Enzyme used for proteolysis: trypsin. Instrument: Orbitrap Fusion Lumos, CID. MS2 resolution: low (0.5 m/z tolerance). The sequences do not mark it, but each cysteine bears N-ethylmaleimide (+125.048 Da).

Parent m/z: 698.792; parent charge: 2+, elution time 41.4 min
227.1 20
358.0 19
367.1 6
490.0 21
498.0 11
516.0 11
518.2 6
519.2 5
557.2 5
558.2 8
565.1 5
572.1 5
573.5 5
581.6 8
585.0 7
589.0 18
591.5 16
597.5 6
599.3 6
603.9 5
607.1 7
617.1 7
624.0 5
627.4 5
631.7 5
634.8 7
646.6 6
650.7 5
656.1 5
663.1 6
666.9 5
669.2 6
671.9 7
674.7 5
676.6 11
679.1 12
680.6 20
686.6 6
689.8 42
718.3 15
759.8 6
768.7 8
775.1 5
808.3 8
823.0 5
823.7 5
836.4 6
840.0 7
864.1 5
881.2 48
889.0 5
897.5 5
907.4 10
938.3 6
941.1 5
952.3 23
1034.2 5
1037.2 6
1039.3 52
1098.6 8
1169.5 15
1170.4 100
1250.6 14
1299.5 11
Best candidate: PEMSAYEVCDK (confidence 0.99)
Modifications: only the fixed ones
Calculated mass: 1395.5687 Da
Backbone bonds with an ion: 9 of 10
Residues whose order the peaks leave open: C9-D10
Peak labels: 490.0 y3 +CDK, 589.0 y4 +V, 718.3 y5 +E, 881.2 y6 +Y, 952.3 y7 +A, 1039.3 y8 +S, 1170.4 y9 +M, 1299.5 y10 +E, 227.1 b2 +PE, 358.0 b3 +M, 516.0 b5 +SA, 679.1 b6 +Y, 808.3 b7 +E, 907.4 b8 +V, 1250.6 b10 +CD, 572.1 y4-NH3, 498.0 b5-H2O, 689.8 parent-H2O^2+